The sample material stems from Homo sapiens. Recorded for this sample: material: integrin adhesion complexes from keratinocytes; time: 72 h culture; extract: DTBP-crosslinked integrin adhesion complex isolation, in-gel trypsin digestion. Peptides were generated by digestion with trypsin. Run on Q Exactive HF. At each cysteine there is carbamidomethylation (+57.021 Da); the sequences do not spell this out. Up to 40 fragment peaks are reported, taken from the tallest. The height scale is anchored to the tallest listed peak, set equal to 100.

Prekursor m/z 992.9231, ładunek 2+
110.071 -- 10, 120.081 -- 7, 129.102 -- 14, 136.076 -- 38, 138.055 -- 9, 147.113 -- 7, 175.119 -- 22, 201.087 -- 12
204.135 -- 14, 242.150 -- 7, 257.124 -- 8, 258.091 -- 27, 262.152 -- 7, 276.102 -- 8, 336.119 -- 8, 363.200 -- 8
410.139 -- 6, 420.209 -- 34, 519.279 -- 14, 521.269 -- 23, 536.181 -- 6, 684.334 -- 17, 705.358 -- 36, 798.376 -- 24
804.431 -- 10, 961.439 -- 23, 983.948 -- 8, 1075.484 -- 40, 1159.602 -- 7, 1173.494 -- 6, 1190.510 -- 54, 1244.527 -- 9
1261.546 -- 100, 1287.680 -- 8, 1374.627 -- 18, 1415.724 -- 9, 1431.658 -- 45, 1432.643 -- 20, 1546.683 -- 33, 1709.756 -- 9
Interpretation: GSMYDGLADNYNYGTTSR
Confidence: very strong
Mods: none
Theoretical neutral mass: 1983.8269 Da
Precursor error: +2.4 ppm
Share of listed intensity explained: 70%
Backbone bonds with an ion: 14 of 17
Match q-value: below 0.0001
Species: Homo sapiens
Measured neutral mass: 1983.832 Da
Order not shown by the fragments: G1-M3, G14-T15
Annotation:
175.119: y1
262.152: y2
363.200: y3
521.269: y5
684.334: y6
798.376: y7
961.439: y8
1075.484: y9
1190.510: y10
1261.546: y11
1374.627: y12
1431.658: y13
1546.683: y14
1709.756: y15
276.102: b3
1173.494: y10-NH3
1244.527: y11-NH3
258.091: b3-H2O
536.181: b5-H2O
242.150: int(GLA)
336.119: int(YDG)
410.139: int(MYD)
136.076: Y immonium